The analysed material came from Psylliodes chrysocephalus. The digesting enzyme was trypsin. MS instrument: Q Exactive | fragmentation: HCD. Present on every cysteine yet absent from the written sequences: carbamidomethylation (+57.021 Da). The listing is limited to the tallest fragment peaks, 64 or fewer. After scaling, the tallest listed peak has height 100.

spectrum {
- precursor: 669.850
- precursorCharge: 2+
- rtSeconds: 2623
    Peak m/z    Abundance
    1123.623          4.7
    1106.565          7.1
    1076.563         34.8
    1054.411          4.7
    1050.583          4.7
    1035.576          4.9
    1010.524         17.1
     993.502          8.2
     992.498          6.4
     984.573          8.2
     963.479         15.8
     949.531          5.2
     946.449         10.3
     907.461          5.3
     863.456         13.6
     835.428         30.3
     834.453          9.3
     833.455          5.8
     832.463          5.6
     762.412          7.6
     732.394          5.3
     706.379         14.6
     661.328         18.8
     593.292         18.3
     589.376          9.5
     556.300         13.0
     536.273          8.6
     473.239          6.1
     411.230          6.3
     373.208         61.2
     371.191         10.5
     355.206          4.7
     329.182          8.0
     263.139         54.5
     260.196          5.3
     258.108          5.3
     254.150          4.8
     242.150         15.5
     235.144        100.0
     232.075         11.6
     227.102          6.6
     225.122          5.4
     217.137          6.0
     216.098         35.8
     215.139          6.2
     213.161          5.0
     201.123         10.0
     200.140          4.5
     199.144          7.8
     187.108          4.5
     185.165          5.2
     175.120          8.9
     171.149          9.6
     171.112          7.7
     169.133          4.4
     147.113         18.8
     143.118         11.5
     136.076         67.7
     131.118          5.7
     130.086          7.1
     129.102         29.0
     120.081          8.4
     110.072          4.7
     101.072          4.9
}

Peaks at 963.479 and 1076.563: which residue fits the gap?
The distance between the peaks is 113.084, which fits the residue mass of leucine or isoleucine (L/I), 113.084.

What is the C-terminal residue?
K, lysine.

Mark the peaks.
147.113: y_1 +K, 373.208: y_3 +PE, 536.273: y_4 +Y, 593.292: y_5 +G, 706.379: y_6 +L, 835.428: y_7 +E, 963.479: y_8 +Q, 1076.563: y_9 +L, 263.139: b_2 +YV, 129.102: y_1-H2O, 130.086: y_1-NH3, 946.449: y_8-NH3, 473.239: y_8-H2O^2+, 235.144: a_2, 143.118: internal LG-CO, 171.112: internal LG, 185.165: internal VL-CO, 213.161: internal VL, 227.102: internal PE, 242.150: internal LQ, 258.108: internal QE, 371.191: internal LQE, 101.072: Imm-Q, 136.076: Imm-Y

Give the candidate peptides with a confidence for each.
1. YVLQELGYPEK - high, 99%

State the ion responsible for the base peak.
That peak, m/z 235.144, is a_2: the first 2 residues (YV), charge 1+, minus CO.